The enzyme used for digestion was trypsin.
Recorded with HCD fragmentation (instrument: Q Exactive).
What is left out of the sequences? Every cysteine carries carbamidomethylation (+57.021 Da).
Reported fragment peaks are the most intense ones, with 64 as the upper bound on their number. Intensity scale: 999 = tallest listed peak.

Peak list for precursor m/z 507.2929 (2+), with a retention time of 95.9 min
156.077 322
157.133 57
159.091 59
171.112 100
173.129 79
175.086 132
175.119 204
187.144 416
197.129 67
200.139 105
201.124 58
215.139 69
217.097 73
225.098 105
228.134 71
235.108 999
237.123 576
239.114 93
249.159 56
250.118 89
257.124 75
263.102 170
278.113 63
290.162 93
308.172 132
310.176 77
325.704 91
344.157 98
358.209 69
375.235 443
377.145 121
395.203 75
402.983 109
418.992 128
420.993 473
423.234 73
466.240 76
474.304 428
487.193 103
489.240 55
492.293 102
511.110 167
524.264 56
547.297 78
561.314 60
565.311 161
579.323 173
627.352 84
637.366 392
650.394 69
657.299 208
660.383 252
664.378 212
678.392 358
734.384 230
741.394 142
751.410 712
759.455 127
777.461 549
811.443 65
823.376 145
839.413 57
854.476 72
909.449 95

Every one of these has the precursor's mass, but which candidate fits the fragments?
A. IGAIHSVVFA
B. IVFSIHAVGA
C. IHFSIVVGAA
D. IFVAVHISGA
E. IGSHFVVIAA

Best fit: A

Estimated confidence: 98%
Assignments: 171.112 [b2], 237.123 [y2], 290.162 [b6^2+], 423.234 [internal HSVV], 492.293 [b5], 561.314 [b6-H2O], 579.323 [b6], 650.394 [a7], 660.383 [b7-H2O], 678.392 [b7], 759.455 [b8-H2O], 777.461 [b8]